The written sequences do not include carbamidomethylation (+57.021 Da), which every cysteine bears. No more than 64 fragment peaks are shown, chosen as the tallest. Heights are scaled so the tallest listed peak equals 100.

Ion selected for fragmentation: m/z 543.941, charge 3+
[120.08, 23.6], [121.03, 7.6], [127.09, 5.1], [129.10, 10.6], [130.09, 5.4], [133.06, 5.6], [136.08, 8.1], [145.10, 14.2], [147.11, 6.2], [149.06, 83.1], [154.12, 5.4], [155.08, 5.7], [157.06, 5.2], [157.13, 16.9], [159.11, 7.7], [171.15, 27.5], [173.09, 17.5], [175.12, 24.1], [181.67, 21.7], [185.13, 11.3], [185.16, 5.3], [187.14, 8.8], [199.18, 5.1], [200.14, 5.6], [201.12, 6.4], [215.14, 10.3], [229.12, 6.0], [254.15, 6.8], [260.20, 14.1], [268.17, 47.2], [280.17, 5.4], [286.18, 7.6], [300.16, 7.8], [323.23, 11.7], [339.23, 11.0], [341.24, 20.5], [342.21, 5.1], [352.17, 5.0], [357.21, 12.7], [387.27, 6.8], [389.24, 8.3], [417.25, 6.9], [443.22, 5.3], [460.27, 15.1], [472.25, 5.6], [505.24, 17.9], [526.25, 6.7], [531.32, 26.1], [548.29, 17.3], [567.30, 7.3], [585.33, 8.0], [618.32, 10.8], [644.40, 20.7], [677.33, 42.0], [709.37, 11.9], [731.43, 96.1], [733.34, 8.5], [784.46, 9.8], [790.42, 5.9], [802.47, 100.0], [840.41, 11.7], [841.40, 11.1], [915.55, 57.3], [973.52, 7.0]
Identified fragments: 175.12 (y1), 417.25 (y3), 548.29 (y4), 677.33 (y5), 790.42 (y6), 173.09 (b2), 709.37 (b7), 840.41 (b8), 155.08 (b2-H2O), 145.10 (a2)
Leading candidate: ATGHITQMIEMIER, 99%
PTMs: none | Monoisotopic mass: 1628.8014 Da | Explained intensity: 15% | Backbone bonds with an ion: 7 of 13 | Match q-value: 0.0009 | Organism: Mycobacterium tuberculosis | Order not shown by the fragments: A1-T2, G3-Q7, I12-E13
Probably co-isolated: ATLASLAAELK (2+), giving 147.11 (y1), 260.20 (y2), 286.18 (b3), 357.21 (b4), 389.24 (y3), 531.32 (y5), 644.40 (y6), 731.43 (y7), 802.47 (y8), 915.55 (y9)

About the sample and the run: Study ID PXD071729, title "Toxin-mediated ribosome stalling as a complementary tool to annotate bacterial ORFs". The sample is from Mycobacterium tuberculosis H37Rv. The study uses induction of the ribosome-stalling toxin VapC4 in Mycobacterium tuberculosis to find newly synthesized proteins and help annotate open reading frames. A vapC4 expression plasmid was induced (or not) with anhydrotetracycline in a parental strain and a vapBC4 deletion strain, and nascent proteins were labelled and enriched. Protease for the digest: trypsin. Source instrument: Orbitrap Eclipse.